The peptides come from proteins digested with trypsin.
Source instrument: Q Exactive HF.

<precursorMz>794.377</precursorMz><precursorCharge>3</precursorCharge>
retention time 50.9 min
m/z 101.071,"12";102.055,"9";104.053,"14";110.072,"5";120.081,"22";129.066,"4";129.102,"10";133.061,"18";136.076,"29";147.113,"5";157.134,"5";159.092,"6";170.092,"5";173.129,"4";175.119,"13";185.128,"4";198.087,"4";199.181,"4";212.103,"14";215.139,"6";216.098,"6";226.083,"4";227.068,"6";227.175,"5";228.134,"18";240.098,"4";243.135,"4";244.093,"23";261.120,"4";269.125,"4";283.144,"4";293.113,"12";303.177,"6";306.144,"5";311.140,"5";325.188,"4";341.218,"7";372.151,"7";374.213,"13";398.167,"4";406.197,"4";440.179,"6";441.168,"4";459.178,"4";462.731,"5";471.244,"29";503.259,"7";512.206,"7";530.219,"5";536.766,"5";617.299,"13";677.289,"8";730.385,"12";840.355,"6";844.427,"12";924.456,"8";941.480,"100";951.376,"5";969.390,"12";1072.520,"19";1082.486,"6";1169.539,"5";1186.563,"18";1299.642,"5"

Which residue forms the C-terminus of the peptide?
Arginine, symbol R.

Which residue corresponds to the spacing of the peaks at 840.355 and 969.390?
The gap amounts to 129.035; the matching residue is glutamate (E) at residue mass 129.043.

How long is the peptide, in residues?
20 residues in total.

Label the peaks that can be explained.
imm. Q (101.071), imm. E (102.055), imm. M (104.053), imm. F (120.081), imm. Y (136.076), y_1 (175.119), int. IL-CO (199.181), int. PN (212.103), int. EI-CO (215.139), a_2 (216.098), b_2-H2O (226.083), b_2-NH3 (227.068), int. IL (227.175), int. LN (228.134), int. EI (243.135), b_2 (244.093), int. FY-CO (283.144), int. YE (293.113), y_2 (303.177), int. SAF (306.144), int. FY (311.140), int. PNL (325.188), int. ILN (341.218), b_3 (372.151), y_3 (374.213), int. YEI (406.197), int. FYE (440.179), b_4-H2O (441.168), b_4 (459.178), y_8-NH3++ (462.731), y_8++ (471.244), y_4 (503.259), b_5-H2O (512.206), b_5 (530.219), y_9++ (536.766), y_5 (617.299), b_6 (677.289), y_6 (730.385), b_7 (840.355), y_7 (844.427), y_8-NH3 (924.456), y_8 (941.480), b_8-H2O (951.376), b_8 (969.390), y_9 (1072.520), b_9 (1082.486), y_10-NH3 (1169.539), y_10 (1186.563), y_11 (1299.642)

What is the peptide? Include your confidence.
DQQSAFYEILNMPNLNEAQR (99%)

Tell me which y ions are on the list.
y1, y2, y3, y4, y5, y6, y7, y8, y9, y10 and y11.

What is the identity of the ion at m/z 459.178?
m/z 459.178 is b_4: the first 4 residues (DQQS), charge 1+.